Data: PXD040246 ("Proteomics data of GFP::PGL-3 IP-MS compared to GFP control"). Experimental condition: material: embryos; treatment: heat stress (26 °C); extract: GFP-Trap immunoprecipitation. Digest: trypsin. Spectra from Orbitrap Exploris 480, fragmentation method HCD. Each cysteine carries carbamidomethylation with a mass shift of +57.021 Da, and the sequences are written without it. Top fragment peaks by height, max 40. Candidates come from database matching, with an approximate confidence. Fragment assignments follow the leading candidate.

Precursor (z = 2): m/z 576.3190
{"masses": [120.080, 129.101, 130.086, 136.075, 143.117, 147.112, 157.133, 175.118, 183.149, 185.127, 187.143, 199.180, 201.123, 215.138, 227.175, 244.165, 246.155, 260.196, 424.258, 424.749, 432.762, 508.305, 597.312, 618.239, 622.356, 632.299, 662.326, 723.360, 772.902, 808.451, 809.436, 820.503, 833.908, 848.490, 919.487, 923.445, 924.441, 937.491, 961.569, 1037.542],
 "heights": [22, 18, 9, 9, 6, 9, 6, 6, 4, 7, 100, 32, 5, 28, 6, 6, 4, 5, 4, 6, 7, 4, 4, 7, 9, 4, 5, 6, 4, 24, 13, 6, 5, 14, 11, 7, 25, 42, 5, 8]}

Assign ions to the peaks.
y1 +K 147.11 | y2 +L 260.20 | y4 +TF 508.31 | y5 +N 622.36 | y7 +SV 808.45 | y8 +E 937.49 | b2 +TL 215.14 | y1-H2O 129.10 | y1-NH3 130.09 | y8-H2O 919.49 | a2 187.14 | imm. F 120.08

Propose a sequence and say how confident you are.
1) TLESVNTFLK - very high, 99%

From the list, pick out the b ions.
b2.

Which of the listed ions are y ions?
y1, y2, y4, y5, y7 and y8.